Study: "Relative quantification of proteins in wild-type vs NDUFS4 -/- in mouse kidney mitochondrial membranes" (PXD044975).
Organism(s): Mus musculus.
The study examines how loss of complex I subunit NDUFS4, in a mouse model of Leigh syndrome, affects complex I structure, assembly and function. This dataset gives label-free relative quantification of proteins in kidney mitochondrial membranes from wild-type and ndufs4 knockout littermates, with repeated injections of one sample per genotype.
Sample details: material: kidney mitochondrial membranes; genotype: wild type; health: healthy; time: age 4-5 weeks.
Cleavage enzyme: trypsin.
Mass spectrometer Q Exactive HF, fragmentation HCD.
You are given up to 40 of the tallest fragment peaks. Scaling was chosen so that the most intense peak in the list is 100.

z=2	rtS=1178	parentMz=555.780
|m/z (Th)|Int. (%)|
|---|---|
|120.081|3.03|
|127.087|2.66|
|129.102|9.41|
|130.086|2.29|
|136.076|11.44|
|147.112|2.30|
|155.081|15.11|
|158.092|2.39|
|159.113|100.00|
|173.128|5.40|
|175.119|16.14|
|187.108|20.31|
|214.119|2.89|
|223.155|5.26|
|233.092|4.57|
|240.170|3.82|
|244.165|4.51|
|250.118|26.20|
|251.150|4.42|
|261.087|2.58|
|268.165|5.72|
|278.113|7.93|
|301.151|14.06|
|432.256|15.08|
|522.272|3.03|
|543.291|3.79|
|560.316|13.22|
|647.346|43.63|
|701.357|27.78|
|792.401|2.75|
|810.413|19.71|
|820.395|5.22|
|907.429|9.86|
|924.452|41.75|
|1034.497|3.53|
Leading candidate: SVNYSQGSLR [99%]
Modifications: none
Formula: C46H75N15O17
Cleavages seen: 6 of 9
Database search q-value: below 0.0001
Source protein: Quinone oxidoreductase-like protein 2 (Cryzl2, Q3UNZ8)
Position in protein: 213-222
Order taken from the database: S1-V2, G7-L9
Annotated peaks: y1 = 175.119, y4 = 432.256, y5 = 560.316, y6 = 647.346, y7 = 810.413, y8 = 924.452, b2 = 187.108, b3 = 301.151, y1-NH3 = 158.092, y5-NH3 = 543.291, y7-H2O = 792.401, y8-NH3 = 907.429, a2 = 159.113, int. VN = 214.119, int. NY-CO = 250.118, int. NY = 278.113, immonium Y = 136.076